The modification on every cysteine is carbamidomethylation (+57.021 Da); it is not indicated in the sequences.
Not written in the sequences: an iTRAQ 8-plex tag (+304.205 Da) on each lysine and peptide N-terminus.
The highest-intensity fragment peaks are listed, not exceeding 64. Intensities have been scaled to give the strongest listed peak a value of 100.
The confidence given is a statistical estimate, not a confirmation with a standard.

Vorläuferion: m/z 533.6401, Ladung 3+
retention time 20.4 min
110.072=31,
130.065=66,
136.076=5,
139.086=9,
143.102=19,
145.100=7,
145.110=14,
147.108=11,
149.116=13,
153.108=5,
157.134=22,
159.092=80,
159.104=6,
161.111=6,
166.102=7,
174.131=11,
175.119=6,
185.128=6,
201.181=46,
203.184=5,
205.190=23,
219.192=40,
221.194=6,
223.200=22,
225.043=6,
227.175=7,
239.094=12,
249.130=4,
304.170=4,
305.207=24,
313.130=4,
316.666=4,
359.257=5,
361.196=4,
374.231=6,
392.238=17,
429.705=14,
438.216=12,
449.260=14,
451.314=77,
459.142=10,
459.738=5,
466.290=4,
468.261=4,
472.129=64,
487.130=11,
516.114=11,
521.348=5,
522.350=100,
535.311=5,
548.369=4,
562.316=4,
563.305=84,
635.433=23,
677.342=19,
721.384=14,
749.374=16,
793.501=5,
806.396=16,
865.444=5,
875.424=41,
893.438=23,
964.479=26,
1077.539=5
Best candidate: SGNWGSAIAK
P(correct): 99%
Modifications: only the fixed ones
Formula: C57[13C]14H115N19[15N]2O20
Calculated mass: 1597.9038 Da
Measured neutral mass: 1597.898 Da
Cleavage: one end was not made by the enzyme
Stretches of unproven order: none
Explained peaks:
m/z 157.134: internal-AI-CO
m/z 159.092: immonium W
m/z 185.128: internal-AI
m/z 392.238: b1
m/z 449.260: b2
m/z 451.314: y1
m/z 522.350: y2
m/z 535.311: a3
m/z 563.305: b3
m/z 635.433: y3
m/z 721.384: a4
m/z 749.374: b4
m/z 793.501: y5
m/z 806.396: b5
m/z 865.444: a6
m/z 875.424: b6-H2O
m/z 893.438: b6
m/z 964.479: b7
m/z 1077.539: b8

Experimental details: For digestion, trypsin was used. Mass spectrometer: Q Exactive.